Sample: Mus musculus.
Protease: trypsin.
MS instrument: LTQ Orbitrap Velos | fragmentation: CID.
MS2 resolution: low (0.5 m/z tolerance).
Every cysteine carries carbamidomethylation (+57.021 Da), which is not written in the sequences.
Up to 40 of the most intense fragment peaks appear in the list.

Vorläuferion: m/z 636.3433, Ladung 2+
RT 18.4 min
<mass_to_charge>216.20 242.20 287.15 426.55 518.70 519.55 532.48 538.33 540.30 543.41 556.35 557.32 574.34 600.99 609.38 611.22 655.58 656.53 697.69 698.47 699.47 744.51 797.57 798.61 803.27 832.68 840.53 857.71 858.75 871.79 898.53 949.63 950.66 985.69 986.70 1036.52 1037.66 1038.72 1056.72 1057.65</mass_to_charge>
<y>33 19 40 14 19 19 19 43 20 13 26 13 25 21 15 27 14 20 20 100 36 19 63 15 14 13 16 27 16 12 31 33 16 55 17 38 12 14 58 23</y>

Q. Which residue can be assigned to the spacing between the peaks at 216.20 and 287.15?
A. A difference of 70.95 is observed; it matches alanine (A), residue mass 71.04.

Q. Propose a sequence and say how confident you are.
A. SQASTVSANIASK[+8.0142]
Match probability: 0.99

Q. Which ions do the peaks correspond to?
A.
216.20 → b2
242.20 → y2
287.15 → b3
540.30 → y5
556.35 → b6-H2O
574.34 → b6
698.47 → y7
699.47 → y7 M+1
797.57 → y8
798.61 → y8 M+1
898.53 → y9
985.69 → y10
986.70 → y10 M+1
1038.72 → y11-H2O
1056.72 → y11
1057.65 → y11 M+1

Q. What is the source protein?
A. Kinesin-like protein KIF20B (Kif20b, Q80WE4), residues 1666 to 1678.